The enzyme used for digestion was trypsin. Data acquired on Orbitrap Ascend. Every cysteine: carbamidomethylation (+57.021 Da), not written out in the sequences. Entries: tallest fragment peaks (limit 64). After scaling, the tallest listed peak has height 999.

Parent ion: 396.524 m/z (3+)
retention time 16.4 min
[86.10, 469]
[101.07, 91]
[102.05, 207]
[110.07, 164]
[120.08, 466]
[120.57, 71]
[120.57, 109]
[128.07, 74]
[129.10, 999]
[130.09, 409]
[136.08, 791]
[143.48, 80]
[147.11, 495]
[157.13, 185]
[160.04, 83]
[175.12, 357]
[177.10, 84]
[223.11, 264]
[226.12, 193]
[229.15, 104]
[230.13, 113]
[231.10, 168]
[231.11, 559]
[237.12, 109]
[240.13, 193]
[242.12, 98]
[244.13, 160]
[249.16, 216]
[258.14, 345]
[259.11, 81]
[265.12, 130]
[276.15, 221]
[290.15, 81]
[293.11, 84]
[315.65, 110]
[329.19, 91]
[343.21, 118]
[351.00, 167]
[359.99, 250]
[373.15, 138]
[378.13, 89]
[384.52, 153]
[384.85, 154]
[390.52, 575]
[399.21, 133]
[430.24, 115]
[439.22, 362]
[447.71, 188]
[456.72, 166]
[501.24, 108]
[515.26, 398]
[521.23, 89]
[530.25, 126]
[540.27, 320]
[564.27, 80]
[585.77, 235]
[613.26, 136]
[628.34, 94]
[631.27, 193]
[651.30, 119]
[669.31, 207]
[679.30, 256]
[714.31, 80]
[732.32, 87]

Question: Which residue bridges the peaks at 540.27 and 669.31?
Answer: gap=129.04; residue=glutamate (E); residue mass=129.04

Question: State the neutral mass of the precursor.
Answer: With 1.00728 as the proton mass, (m/z − 1.00728) × 3 = 1186.550 Da.

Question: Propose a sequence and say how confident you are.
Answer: QFDKETYEK, 99%

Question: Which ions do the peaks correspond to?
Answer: 129.10 y(1)-H2O, 136.08 immonium Y, 390.52 parent-H2O+++, 147.11 y(1), 120.08 immonium F, 130.09 y(1)-NH3, 439.22 y(3), 258.14 y(2)-H2O, 540.27 y(4), 276.15 y(2), 102.05 immonium E, 669.31 y(5), 631.27 b(5)-NH3, 447.71 y(7)-H2O++, 231.10 int ET, 456.72 y(7)++, 244.13 int DK, 373.15 b(3)-H2O, 399.21 y(6)++, 265.12 int TY, 530.25 y(8)++, 651.30 y(5)-H2O, 315.65 b(5)-H2O++, 237.12 int TY-CO, 501.24 b(4)-H2O, 101.07 a(1), 521.23 b(8)++, 732.32 b(6)-NH3, 293.11 int YE, 259.11 b(2)-NH3

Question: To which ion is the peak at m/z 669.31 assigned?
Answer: m/z 669.31 is identified as y(5), representing the last 5 residues (ETYEK), charge 1+.

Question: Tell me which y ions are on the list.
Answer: y1, y2, y3, y4, y5, y6, y7 and y8.